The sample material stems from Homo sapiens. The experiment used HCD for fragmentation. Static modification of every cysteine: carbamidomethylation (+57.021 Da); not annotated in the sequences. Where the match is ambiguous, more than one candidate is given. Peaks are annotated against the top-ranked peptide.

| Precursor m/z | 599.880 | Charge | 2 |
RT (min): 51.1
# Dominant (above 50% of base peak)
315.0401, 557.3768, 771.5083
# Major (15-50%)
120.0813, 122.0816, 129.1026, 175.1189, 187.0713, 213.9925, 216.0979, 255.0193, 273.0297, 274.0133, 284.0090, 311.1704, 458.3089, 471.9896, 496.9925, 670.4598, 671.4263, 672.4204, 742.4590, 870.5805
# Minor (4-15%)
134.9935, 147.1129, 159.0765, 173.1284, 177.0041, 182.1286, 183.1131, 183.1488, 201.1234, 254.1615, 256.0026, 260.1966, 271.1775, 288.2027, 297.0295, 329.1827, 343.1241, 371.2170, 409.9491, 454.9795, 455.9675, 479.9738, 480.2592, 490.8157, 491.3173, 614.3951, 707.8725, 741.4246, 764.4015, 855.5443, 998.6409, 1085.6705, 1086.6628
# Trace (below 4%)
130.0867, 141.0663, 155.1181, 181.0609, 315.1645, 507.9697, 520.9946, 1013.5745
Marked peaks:
175.1189: y1
288.2027: y2
458.3089: y4
557.3768: y5
670.4598: y6
771.5083: y7
870.5805: y8
998.6409: y9
1085.6705: y10
201.1234: b2
329.1827: b3
271.1775: y2-NH3
490.8157: y9-H2O^2
183.1131: b2-H2O
311.1704: b3-H2O
173.1284: a2
216.0979: SQ internal
315.1645: SQV internal
491.3173: y9-H2O^2 iso1
Candidate: ISQVTIVGIIR
Est. probability: 99%
Elemental formula: C54H99N15O15
Calculated monoisotopic mass: 1197.7445 Da
Matched intensity: 42%
Backbone bonds with an ion: 9 of 10
Species: Homo sapiens